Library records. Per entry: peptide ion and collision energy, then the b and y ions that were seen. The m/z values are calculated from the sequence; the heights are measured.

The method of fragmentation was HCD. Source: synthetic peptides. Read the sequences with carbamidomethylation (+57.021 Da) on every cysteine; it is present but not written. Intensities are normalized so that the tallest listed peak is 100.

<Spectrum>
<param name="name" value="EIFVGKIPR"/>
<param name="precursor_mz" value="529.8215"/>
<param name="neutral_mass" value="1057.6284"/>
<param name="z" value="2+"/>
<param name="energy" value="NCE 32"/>
<masses>816.509 787.471 669.441 570.372 513.351 465.300 408.758 390.202 385.256 335.224 285.690 272.172 243.134 175.119</masses>
<heights>60 2 46 100 9 5 42 16 12 10 4 13 27 7</heights>
<assignment>"y(7)" "b(7)" "y(6)" "y(5)" "y(4)" "y(8)²⁺" "y(7)²⁺" "b(3)" "y(3)" "y(6)²⁺" "y(5)²⁺" "y(2)" "b(2)" "y(1)"</assignment>
</Spectrum>

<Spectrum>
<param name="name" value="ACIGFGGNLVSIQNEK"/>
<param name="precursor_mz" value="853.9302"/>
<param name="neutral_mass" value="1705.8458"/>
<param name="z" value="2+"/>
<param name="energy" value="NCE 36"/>
<masses>1475.785 1362.701 1305.680 1158.611 1101.590 1044.568 930.525 890.419 817.441 718.373 631.341 518.257 402.181 390.198 345.159 276.155 232.075 147.113</masses>
<heights>2 10 4 19 7 5 9 2 25 68 20 35 9 28 9 5 100 7</heights>
<assignment>"y(14)" "y(13)" "y(12)" "y(11)" "y(10)" "y(9)" "y(8)" "b(9)" "y(7)" "y(6)" "y(5)" "y(4)" "b(4)" "y(3)" "b(3)" "y(2)" "b(2)" "y(1)"</assignment>
</Spectrum>

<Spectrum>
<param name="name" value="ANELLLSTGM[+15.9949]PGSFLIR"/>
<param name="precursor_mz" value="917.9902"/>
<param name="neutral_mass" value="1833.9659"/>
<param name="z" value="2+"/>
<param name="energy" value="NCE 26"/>
<masses>1520.850 1407.766 1294.682 1181.598 1094.566 1046.519 993.519 936.497 899.483 882.472 842.462 825.450 789.462 760.929 741.414 704.387 692.409 654.382 647.845 635.388 548.355 541.298 428.214 401.287 315.130 288.203 186.087 175.119</masses>
<heights>3 23 63 100 41 7 49 12 3 2 3 2 86 2 7 4 3 21 3 3 6 40 40 8 31 5 11 9</heights>
<assignment>"y(14)" "y(13)" "y(12)" "y(11)" "y(10)" "b(10)" "y(9)" "y(8)" "b(9)" "y(16)²⁺" "b(8)" "y(15)²⁺" "y(7)" "y(14)²⁺" "b(7)" "y(13)²⁺" "y(6)" "b(6)" "y(12)²⁺" "y(5)" "y(4)" "b(5)" "b(4)" "y(3)" "b(3)" "y(2)" "b(2)" "y(1)"</assignment>
</Spectrum>

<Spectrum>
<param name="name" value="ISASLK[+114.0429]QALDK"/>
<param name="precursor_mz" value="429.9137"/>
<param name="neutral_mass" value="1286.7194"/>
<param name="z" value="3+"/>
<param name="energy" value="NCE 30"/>
<masses>1016.573 929.541 913.510 816.457 714.414 587.825 574.320 571.314 544.309 508.790 472.277 465.274 457.259 446.261 408.732 375.224 359.193 262.140 201.123 147.113</masses>
<heights>23 16 5 53 3 15 59 5 13 28 7 22 7 55 17 41 7 85 100 52</heights>
<assignment>"y(8)" "y(7)" "b(8)" "y(6)" "b(6)" "y(10)²⁺" "y(5)" "b(10)²⁺" "y(9)²⁺" "y(8)²⁺" "b(5)" "y(7)²⁺" "b(8)²⁺" "y(4)" "y(6)²⁺" "y(3)" "b(4)" "y(2)" "b(2)" "y(1)"</assignment>
</Spectrum>

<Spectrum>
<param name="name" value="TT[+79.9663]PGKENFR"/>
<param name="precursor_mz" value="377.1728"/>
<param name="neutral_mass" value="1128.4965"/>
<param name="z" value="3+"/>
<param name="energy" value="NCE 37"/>
<masses>847.442 750.389 693.368 565.273 436.230 424.225 375.698 347.188 322.187 283.069 175.119</masses>
<heights>6 100 34 85 56 19 17 9 55 3 57</heights>
<assignment>"y(7)" "y(6)" "y(5)" "y(4)" "y(3)" "y(7)²⁺" "y(6)²⁺" "y(5)²⁺" "y(2)" "b(2)" "y(1)"</assignment>
</Spectrum>

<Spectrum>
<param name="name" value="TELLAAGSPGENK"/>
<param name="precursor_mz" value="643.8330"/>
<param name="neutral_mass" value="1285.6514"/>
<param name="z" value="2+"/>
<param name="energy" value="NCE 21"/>
<masses>1140.553 1056.568 1026.510 943.484 830.400 759.363 743.393 688.326 656.361 631.305 599.340 593.309 544.273 528.788 528.303 472.246 457.266 447.220 390.198 344.182 261.156 231.098 147.113</masses>
<heights>1 17 3 32 91 81 13 98 9 23 38 1 41 28 42 3 50 2 1 100 12 60 3</heights>
<assignment>"b(12)" "y(11)" "b(11)" "y(10)" "y(9)" "y(8)" "b(8)" "y(7)" "b(7)" "y(6)" "b(6)" "y(12)²⁺" "y(5)" "y(11)²⁺" "b(5)" "y(10)²⁺" "b(4)" "y(4)" "y(3)" "b(3)" "y(2)" "b(2)" "y(1)"</assignment>
</Spectrum>

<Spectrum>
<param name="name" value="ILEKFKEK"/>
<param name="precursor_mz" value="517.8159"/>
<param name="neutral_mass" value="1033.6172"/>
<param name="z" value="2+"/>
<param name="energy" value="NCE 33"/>
<masses>921.540 888.519 808.456 759.476 679.414 631.381 551.319 484.313 461.274 404.732 404.250 356.218 340.211 276.163 227.175 147.113</masses>
<heights>55 7 100 2 47 11 41 3 51 11 24 6 3 16 37 23</heights>
<assignment>"y(7)" "b(7)" "y(6)" "b(6)" "y(5)" "b(5)" "y(4)" "b(4)" "y(7)²⁺" "y(6)²⁺" "y(3)" "b(3)" "y(5)²⁺" "y(4)²⁺" "b(2)" "y(1)"</assignment>
</Spectrum>

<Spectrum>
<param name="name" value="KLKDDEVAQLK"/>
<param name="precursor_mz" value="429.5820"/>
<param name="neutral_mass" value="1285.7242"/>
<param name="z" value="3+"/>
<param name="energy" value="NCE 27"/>
<masses>1027.542 917.457 899.483 828.446 802.430 729.378 687.404 600.335 579.822 570.817 558.361 523.280 514.275 485.308 459.293 450.245 414.727 388.255 365.193 300.671 279.684 260.197 243.158 242.186 230.150 147.113</masses>
<heights>2 8 4 2 2 12 8 3 27 4 30 13 5 2 100 5 9 11 11 16 11 27 2 12 5 22</heights>
<assignment>"b(9)" "y(8)" "b(8)" "b(7)" "y(7)" "b(6)" "y(6)" "b(5)" "y(10)²⁺" "b(10)²⁺" "y(5)" "y(9)²⁺" "b(9)²⁺" "b(4)" "y(4)" "b(8)²⁺" "b(7)²⁺" "y(3)" "b(6)²⁺" "b(5)²⁺" "y(5)²⁺" "y(2)" "b(4)²⁺" "b(2)" "y(4)²⁺" "y(1)"</assignment>
</Spectrum>

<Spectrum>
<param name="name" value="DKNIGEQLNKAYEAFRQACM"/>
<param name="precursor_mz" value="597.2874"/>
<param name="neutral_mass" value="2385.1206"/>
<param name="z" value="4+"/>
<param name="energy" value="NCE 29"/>
<masses>1039.027 1003.508 883.391 865.411 812.354 801.382 787.894 785.379 752.376 746.364 744.840 693.020 687.854 669.341 665.286 657.320 626.655 606.323 570.804 528.278 471.256 393.193 381.126 358.172 329.164 310.089 244.129 150.058</masses>
<heights>4 2 6 3 7 4 6 6 17 57 3 91 19 23 9 9 9 21 2 2 10 3 2 7 3 28 12 100</heights>
<assignment>"b(18)²⁺" "b(17)²⁺" "y(7)" "y(14)²⁺" "y(6)" "y(13)²⁺" "b(14)²⁺" "b(7)" "b(13)²⁺" "b(19)³⁺" "y(12)²⁺" "b(18)³⁺" "b(12)²⁺" "b(17)³⁺" "y(5)" "b(6)" "b(16)³⁺" "b(11)²⁺" "b(10)²⁺" "b(5)" "b(4)" "b(7)²⁺" "y(3)" "b(3)" "b(6)²⁺" "y(2)" "b(2)" "y(1)"</assignment>
</Spectrum>

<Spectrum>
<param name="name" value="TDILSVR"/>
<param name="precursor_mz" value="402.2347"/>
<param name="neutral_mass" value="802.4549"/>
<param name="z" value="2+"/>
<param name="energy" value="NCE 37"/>
<masses>702.414 587.388 474.303 361.219 330.166 274.187 217.082 175.119</masses>
<heights>22 61 100 55 2 10 48 61</heights>
<assignment>"y(6)" "y(5)" "y(4)" "y(3)" "b(3)" "y(2)" "b(2)" "y(1)"</assignment>
</Spectrum>

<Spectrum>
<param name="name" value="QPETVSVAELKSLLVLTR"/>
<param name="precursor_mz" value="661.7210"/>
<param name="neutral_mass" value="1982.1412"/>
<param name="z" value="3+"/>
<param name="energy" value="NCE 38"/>
<masses>1428.878 1341.846 1242.778 1171.741 1054.542 1042.698 929.614 815.001 801.519 764.477 714.943 714.487 671.427 621.893 601.403 586.374 521.853 488.319 465.311 389.251 276.167 175.119</masses>
<heights>3 2 15 11 1 19 43 2 100 5 16 24 3 10 30 2 3 24 8 12 6 14</heights>
<assignment>"y(13)" "y(12)" "y(11)" "y(10)" "b(10)" "y(9)" "y(8)" "y(15)²⁺" "y(7)" "y(14)²⁺" "y(13)²⁺" "y(6)" "y(12)²⁺" "y(11)²⁺" "y(5)" "y(10)²⁺" "y(9)²⁺" "y(4)" "y(8)²⁺" "y(3)" "y(2)" "y(1)"</assignment>
</Spectrum>